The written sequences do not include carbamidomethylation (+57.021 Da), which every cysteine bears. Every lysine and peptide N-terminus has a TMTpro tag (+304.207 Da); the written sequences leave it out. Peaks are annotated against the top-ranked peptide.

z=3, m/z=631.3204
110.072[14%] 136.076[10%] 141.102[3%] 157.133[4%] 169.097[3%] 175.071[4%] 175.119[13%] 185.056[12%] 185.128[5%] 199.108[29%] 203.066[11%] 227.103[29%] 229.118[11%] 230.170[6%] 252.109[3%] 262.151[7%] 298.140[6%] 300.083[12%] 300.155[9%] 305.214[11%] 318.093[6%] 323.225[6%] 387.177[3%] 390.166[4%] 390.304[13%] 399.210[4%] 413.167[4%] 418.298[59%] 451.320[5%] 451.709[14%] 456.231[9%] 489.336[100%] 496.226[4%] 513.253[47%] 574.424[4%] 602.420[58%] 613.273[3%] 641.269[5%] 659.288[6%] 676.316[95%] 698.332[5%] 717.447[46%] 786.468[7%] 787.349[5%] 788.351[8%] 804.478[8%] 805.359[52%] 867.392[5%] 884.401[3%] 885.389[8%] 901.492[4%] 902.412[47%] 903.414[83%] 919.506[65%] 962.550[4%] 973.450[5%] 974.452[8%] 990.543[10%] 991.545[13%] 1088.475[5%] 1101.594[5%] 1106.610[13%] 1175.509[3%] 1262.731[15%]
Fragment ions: {"489.336": "b2", "676.316": "y6", "919.506": "b6", "418.298": "b1", "602.420": "b3", "805.359": "y7", "902.412": "y8", "513.253": "y5", "717.447": "b4", "199.108": "internal PE-CO", "227.103": "internal PE", "110.072": "imm(H)", "451.709": "y8++", "390.304": "a1", "175.119": "y1", "991.545": "b7 13C", "300.083": "internal DSD-H2O", "185.056": "internal DS-H2O", "229.118": "internal LD", "305.214": "intact tag", "203.066": "internal DS", "990.543": "b7", "136.076": "imm(Y)", "456.231": "y4", "300.155": "internal ALD", "885.389": "y8-NH3", "804.478": "b5", "262.151": "y2", "786.468": "b5-H2O", "318.093": "internal DSD", "659.288": "y6-NH3", "298.140": "internal APE", "973.450": "y9", "185.128": "internal AL", "641.269": "internal PEYGGH", "1088.475": "y10", "787.349": "y7-H2O", "901.492": "b6-H2O", "962.550": "a7", "399.210": "y3", "574.424": "a3", "175.071": "internal DS-CO", "496.226": "y5-NH3", "157.133": "internal AL-CO", "413.167": "internal DAPE", "390.166": "internal PEY", "884.401": "y8-H2O", "252.109": "internal GGH", "1175.509": "y11", "141.102": "internal AP-CO", "169.097": "internal AP"}
Call: IALDSDAPEYGGHSR
Estimated confidence: confident
Mods: only the fixed ones
Calculated mass: 1890.9396 Da
Error: -0.1 ppm
Intensity explained: 85%
Bonds covered: 14 of 14
Protein's organism: Python bivittatus
Precursor neutral mass: 1890.939 Da
Residues whose order the peaks leave open: none

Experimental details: Origin (species): Python bivittatus. Conditions of this sample: material: heart ventricle tissue; mixed: pooled feeding timepoints (TMT multiplex). Cleaved with trypsin. Recorded on Q Exactive HF-X. Fragment peaks have been charge-reduced to 1+ wherever their charge could be determined.